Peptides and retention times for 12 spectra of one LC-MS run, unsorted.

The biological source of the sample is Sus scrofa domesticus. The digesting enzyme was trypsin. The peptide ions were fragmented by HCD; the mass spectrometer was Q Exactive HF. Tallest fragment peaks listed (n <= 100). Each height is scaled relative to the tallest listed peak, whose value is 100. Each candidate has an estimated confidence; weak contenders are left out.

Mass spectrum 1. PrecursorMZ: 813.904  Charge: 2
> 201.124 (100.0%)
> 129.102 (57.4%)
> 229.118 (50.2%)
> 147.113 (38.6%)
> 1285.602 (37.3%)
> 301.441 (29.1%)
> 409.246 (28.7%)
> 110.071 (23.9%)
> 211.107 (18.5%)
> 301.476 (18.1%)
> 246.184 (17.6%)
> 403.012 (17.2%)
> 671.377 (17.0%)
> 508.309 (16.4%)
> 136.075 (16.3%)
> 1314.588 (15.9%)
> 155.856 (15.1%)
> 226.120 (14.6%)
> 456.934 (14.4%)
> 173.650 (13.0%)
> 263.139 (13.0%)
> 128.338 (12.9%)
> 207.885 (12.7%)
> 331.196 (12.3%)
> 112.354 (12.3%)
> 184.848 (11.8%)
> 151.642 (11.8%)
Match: EVIGDGEQQYVYVK
Estimated confidence: 0.99
Peaks accounted for:
mz,ion
147.113,y1
246.184,y2
409.246,y3
508.309,y4
671.377,y5
1285.602,y11
229.118,b2
129.102,y1-H2O
211.107,b2-H2O
201.124,a2
263.139,int YV
136.075,Imm-Y
Recorded at 83.5 min

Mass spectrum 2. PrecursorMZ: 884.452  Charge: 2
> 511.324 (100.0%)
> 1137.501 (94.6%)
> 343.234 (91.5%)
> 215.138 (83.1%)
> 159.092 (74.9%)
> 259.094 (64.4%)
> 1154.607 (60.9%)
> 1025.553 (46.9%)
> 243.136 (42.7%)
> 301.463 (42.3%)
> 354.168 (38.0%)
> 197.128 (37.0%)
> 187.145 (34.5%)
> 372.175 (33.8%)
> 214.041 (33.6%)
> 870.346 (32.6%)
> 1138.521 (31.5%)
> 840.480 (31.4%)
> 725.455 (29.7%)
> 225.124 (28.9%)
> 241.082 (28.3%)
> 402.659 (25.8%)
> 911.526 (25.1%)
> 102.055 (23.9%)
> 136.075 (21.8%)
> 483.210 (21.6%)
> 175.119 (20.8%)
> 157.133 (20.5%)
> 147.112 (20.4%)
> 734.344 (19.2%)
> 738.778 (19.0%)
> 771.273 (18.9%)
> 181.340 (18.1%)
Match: EIEELENADTLPAPVK
Estimated confidence: 0.99
Peaks accounted for:
mz,ion
147.112,y1
343.234,y3
511.324,y5
725.455,y7
840.480,y8
911.526,y9
1025.553,y10
1154.607,y11
243.136,b2
372.175,b3
225.124,b2-H2O
354.168,b3-H2O
483.210,b4-H2O
102.055,a1
215.138,a2
197.128,int PV
241.082,int EE-H2O
259.094,int EE
Recorded at 98.5 min

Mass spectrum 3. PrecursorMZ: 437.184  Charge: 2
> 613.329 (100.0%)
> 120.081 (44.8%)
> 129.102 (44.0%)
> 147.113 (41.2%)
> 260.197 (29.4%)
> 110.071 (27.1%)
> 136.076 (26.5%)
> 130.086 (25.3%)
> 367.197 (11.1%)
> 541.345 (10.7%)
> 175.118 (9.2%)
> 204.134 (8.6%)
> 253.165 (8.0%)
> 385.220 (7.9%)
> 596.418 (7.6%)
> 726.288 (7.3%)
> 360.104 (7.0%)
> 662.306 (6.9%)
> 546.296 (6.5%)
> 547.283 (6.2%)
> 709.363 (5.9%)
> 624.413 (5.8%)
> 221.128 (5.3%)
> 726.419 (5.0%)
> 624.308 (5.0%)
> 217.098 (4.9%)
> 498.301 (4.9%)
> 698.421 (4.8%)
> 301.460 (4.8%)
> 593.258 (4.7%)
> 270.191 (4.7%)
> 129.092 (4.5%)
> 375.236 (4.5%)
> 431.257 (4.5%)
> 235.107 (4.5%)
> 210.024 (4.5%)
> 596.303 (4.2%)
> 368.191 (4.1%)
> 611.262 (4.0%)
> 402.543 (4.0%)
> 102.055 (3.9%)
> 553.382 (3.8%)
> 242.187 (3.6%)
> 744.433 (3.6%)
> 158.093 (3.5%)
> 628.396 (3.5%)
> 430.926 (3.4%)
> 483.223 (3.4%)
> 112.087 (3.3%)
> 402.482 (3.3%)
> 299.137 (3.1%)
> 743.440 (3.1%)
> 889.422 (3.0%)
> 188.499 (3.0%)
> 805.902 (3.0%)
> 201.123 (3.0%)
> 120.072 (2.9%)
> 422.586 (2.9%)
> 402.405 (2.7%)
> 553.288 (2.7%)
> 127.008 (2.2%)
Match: FDEDYGK
Estimated confidence: 0.98
Peaks accounted for:
mz,ion
147.113,y1
204.134,y2
367.197,y3
611.262,y5
726.288,y6
129.102,y1-H2O
130.086,y1-NH3
593.258,y5-H2O
235.107,a2
360.104,int DED
102.055,Imm-E
120.081,Imm-F
136.076,Imm-Y
Recorded at 44.1 min

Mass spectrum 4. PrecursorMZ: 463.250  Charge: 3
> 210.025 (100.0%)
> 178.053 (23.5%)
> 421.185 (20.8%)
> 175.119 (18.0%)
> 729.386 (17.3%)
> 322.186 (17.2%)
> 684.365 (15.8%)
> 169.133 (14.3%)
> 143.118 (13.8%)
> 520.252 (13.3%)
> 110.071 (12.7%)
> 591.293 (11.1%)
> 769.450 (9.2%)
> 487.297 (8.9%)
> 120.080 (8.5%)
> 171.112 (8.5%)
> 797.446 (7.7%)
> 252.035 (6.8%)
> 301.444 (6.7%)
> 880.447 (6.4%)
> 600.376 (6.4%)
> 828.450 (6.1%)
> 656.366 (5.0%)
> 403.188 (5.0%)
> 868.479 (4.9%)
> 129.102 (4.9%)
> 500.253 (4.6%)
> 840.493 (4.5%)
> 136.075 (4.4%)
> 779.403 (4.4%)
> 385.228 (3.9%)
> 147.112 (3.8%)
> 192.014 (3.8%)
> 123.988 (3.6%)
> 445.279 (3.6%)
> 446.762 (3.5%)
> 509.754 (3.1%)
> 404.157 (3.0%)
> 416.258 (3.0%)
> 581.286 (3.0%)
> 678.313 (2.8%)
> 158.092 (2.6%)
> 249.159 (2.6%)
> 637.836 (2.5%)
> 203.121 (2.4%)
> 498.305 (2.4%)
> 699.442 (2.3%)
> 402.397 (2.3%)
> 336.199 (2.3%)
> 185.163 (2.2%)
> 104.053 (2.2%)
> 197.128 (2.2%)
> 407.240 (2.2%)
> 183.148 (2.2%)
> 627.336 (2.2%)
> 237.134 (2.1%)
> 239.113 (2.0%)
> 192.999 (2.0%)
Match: LIRDEGLAVMDR
Estimated confidence: 0.99
Peaks accounted for:
mz,ion
175.119,y1
421.185,y3
520.252,y4
591.293,y5
581.286,y10 2+
637.836,y11 2+
498.305,b4
627.336,b5
684.365,b6
797.446,b7
868.479,b8
158.092,y1-NH3
404.157,y3-NH3
656.366,a6
769.450,a7
840.493,a8
104.053,Imm-M
Recorded at 73.2 min

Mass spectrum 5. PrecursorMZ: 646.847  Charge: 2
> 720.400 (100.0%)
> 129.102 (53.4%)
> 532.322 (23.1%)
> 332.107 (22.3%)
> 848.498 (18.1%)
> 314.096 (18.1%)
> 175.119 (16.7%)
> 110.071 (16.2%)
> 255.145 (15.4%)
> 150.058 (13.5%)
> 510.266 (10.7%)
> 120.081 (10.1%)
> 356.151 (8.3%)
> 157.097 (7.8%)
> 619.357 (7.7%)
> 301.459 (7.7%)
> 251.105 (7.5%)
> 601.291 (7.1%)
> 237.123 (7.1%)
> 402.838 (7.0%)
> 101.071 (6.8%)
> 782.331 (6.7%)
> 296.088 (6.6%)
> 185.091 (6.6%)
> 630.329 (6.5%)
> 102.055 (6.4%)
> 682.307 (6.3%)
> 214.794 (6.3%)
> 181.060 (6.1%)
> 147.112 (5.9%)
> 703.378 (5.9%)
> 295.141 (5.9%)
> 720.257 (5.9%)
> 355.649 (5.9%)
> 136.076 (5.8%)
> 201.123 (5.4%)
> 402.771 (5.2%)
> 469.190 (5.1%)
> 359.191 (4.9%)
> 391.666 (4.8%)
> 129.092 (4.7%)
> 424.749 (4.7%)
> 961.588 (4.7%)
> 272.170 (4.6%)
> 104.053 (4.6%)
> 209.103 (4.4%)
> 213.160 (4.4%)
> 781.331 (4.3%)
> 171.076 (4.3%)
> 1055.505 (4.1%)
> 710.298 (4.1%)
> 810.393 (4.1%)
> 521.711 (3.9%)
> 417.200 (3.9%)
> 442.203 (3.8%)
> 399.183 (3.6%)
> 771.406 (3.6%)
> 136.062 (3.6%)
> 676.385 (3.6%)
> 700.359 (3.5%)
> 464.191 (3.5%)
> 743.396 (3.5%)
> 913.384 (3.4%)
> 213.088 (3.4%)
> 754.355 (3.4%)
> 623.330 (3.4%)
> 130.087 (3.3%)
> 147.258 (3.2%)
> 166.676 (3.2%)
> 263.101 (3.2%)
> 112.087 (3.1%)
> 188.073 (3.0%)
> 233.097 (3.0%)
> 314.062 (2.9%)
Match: ESDIKPLTSFR
Estimated confidence: 0.98
Peaks accounted for:
mz,ion
175.119,y1
510.266,y4
720.400,y6
848.498,y7
424.749,y7 2+
961.588,y8
332.107,b3
703.378,y6-NH3
314.096,b3-H2O
102.055,a1
112.087,Imm-R-NH3
120.081,Imm-F
Recorded at 70.3 min

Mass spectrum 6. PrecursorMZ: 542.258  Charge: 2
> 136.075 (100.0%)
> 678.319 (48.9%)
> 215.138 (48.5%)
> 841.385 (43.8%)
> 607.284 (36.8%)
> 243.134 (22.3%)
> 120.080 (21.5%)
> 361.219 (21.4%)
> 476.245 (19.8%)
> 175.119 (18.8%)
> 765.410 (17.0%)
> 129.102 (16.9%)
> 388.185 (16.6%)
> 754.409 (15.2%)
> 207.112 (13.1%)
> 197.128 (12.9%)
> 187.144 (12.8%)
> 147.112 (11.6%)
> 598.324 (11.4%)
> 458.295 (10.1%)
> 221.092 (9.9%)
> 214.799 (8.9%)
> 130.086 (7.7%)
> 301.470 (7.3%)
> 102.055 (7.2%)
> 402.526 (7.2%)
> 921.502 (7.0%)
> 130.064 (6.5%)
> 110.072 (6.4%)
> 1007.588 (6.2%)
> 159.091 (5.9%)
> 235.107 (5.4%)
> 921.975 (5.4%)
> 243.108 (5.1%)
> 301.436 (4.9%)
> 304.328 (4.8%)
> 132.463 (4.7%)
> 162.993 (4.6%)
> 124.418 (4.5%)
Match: ELYAMDVSR
Estimated confidence: 0.99
Peaks accounted for:
mz,ion
175.119,y1
361.219,y3
476.245,y4
607.284,y5
678.319,y6
841.385,y7
243.134,b2
388.185,b3-H2O
102.055,a1
215.138,a2
207.112,int YA-CO
235.107,int YA
136.075,Imm-Y
Recorded at 75.5 min

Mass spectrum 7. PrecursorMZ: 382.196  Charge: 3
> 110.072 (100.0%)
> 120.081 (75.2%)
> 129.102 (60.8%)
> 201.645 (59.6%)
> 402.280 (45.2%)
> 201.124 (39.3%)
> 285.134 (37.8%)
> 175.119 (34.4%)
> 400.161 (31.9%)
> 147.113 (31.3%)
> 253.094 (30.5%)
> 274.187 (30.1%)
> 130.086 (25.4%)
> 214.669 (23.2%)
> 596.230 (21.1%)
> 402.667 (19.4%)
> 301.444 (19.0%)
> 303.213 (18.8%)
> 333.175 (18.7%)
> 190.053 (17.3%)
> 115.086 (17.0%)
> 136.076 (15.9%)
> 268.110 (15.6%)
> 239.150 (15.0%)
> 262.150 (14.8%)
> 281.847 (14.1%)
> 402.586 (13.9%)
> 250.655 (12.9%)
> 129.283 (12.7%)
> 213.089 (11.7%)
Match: FHDIDDVRK
Estimated confidence: 0.95
Peaks accounted for:
mz,ion
147.113,y1
303.213,y2
402.280,y3
201.645,y3 2+
333.175,y8 3+
285.134,b2
400.161,b3
129.102,y1-H2O
130.086,y1-NH3
253.094,int HD
110.072,Imm-H
120.081,Imm-F
Recorded at 36.8 min

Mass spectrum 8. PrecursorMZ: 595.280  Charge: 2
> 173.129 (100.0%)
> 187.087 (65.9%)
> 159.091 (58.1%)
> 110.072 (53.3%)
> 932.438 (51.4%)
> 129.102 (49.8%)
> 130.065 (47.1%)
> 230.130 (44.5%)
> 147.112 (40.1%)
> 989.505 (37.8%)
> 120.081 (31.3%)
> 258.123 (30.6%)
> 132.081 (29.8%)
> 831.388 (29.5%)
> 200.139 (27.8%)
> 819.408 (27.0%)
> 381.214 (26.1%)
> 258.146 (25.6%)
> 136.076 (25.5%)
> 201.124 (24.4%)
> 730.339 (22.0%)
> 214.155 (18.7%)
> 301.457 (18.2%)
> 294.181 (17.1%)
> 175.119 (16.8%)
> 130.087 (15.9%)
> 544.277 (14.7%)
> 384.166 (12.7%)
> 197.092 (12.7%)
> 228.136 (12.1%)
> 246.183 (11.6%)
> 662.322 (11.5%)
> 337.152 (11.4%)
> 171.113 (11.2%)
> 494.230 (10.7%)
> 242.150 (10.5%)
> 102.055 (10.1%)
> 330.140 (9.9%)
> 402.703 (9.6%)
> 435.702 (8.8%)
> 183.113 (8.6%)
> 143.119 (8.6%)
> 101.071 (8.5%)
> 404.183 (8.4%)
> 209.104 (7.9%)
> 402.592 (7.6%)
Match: AWTTGEYSFK
Estimated confidence: 0.99
Peaks accounted for:
mz,ion
147.112,y1
294.181,y2
381.214,y3
544.277,y4
730.339,y6
831.388,y7
932.438,y8
258.123,b2
129.102,y1-H2O
130.087,y1-NH3
230.130,a2
102.055,Imm-E
120.081,Imm-F
136.076,Imm-Y
159.091,Imm-W
Recorded at 83.7 min

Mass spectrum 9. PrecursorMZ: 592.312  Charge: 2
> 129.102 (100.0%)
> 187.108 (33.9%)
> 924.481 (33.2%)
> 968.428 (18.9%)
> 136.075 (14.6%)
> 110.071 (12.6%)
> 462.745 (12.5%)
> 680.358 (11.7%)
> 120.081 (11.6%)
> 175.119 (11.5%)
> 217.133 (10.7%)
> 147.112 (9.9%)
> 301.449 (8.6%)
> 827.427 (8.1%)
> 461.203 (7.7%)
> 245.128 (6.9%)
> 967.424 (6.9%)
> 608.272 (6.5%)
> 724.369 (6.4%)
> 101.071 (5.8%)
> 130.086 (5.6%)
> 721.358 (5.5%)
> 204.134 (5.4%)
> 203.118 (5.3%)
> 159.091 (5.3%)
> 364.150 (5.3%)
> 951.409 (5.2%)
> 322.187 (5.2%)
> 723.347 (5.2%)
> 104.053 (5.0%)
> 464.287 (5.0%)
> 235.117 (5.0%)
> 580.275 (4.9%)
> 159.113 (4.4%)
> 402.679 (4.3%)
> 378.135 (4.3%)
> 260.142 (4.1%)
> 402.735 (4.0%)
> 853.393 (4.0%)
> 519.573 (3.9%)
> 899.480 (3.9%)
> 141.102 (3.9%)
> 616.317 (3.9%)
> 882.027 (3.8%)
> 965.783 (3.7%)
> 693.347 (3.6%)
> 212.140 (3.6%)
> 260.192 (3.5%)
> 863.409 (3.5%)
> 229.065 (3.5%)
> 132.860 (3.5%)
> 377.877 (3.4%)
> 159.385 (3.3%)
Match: MKPFSEFLGK
Estimated confidence: 0.99
Peaks accounted for:
mz,ion
147.112,y1
204.134,y2
464.287,y4
680.358,y6
827.427,y7
924.481,y8
462.745,y8 2+
260.142,b2
129.102,y1-H2O
130.086,y1-NH3
187.108,y2-NH3
364.150,int FSE
461.203,int PFSE
608.272,int PFSEF
721.358,int PFSEFL
104.053,Imm-M
120.081,Imm-F
Recorded at 86.7 min

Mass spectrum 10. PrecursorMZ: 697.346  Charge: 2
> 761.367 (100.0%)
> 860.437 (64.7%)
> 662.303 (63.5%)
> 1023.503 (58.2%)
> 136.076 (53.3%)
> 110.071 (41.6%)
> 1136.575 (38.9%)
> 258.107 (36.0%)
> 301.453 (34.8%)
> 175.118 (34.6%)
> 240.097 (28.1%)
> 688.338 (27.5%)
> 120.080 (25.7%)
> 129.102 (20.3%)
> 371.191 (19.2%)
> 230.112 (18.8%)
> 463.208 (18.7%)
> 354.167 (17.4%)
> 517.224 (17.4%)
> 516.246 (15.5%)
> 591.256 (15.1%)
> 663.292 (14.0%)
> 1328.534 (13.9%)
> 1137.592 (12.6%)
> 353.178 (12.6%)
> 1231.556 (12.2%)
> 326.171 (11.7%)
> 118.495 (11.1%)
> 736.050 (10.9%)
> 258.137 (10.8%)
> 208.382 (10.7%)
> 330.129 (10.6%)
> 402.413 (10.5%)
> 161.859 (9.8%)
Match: QELYVVAQGAC(+57.02)R
Estimated confidence: 0.99
Peaks accounted for:
mz,ion
175.118,y1
463.208,y4
591.256,y5
662.303,y6
761.367,y7
860.437,y8
1023.503,y9
1136.575,y10
258.107,b2
371.191,b3
240.097,b2-H2O
353.178,b3-H2O
354.167,b3-NH3
516.246,b4-H2O
517.224,b4-NH3
230.112,a2
688.338,precursor-H2O 2+
136.076,Imm-Y
Recorded at 72.7 min

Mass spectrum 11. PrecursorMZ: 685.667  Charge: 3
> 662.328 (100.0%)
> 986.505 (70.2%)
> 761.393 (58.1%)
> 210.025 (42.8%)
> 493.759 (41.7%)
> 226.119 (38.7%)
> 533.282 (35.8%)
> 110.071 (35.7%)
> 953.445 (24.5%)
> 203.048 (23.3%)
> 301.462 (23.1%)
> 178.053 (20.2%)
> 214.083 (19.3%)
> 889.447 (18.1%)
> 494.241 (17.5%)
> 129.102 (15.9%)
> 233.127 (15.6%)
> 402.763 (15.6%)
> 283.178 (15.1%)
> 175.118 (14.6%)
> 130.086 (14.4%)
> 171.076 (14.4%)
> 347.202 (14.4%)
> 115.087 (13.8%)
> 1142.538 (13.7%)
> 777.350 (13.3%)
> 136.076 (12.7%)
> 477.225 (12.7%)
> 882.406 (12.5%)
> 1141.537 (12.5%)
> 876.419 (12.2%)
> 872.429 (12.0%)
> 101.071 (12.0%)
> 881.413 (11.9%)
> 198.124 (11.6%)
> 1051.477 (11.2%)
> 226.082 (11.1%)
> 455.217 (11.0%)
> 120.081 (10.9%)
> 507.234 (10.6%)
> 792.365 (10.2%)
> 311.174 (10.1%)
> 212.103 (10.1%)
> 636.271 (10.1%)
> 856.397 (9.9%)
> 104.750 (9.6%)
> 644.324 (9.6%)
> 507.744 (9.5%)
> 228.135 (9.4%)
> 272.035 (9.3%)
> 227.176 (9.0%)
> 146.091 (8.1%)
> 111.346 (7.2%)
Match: GPGVGSGPGGSATSPQVEWTAR
Estimated confidence: 0.99
Peaks accounted for:
mz,ion
175.118,y1
347.202,y3
533.282,y4
662.328,y5
761.393,y6
889.447,y7
986.505,y8
493.759,y8 2+
212.103,b3
311.174,b4
455.217,b6
881.413,b12
644.324,y5-H2O
872.429,y7-NH3
494.241,b7-H2O
792.365,b11-H2O
1051.477,b14-H2O
283.178,a4
198.124,int PQ-CO
226.119,int PQ
228.135,int QV
101.071,Imm-Q
Recorded at 81.7 min

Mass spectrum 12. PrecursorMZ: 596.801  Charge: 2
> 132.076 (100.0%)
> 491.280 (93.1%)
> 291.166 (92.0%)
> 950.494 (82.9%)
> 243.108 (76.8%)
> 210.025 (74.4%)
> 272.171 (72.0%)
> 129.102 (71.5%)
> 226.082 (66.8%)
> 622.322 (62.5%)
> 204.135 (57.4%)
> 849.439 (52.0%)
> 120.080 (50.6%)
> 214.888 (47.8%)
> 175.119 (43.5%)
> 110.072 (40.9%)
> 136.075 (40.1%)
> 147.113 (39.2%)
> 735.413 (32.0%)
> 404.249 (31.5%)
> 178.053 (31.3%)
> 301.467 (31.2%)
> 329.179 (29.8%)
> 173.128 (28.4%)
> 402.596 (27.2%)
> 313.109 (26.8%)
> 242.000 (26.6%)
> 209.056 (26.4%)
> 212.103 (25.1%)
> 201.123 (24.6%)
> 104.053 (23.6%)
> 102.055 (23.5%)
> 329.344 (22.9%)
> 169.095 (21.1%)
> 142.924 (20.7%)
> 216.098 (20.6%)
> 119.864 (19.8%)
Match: NQTNLMSLSGK
Estimated confidence: 0.99
Peaks accounted for:
mz,ion
147.113,y1
204.135,y2
291.166,y3
404.249,y4
491.280,y5
622.322,y6
735.413,y7
849.439,y8
950.494,y9
243.108,b2
129.102,y1-H2O
226.082,b2-NH3
173.128,int SL-CO
201.123,int SL
216.098,int TN
329.179,int TNL
104.053,Imm-M
Recorded at 69.4 min